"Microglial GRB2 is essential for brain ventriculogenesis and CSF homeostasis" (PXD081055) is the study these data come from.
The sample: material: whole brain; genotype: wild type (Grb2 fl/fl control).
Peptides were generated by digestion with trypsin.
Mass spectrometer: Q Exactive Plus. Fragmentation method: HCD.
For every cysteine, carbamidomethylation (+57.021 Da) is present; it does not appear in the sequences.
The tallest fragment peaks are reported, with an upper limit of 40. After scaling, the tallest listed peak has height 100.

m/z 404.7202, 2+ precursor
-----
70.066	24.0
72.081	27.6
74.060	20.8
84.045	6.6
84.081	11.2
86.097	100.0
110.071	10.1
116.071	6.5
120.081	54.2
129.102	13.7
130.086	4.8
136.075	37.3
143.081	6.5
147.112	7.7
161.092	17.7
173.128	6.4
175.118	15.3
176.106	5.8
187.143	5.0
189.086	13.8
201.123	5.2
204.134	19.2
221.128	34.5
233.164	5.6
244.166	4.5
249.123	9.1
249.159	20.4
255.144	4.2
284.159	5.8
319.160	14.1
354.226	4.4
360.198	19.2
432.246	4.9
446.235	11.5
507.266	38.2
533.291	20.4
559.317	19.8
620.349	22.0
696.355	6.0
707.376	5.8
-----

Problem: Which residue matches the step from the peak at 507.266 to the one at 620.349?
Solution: Subtraction gives 113.083, which matches the residue mass of leucine or isoleucine (L/I) (113.084).

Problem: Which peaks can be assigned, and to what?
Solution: 175.118 = y1, 360.198 = y3, 507.266 = y4, 620.349 = y5, 707.376 = y6, 189.086 = b2, 284.159 = b3-H2O, 74.060 = a1, 161.092 = a2, 173.128 = int SL-CO, 201.123 = int SL, 86.097 = immonium L/I, 120.081 = immonium F

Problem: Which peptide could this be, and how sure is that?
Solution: TSLFANR (99%)

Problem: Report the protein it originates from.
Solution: Arf-GAP with GTPase, ANK repeat and PH domain-containing protein 2 (Agap2, Q3UHD9), residues 641 to 647.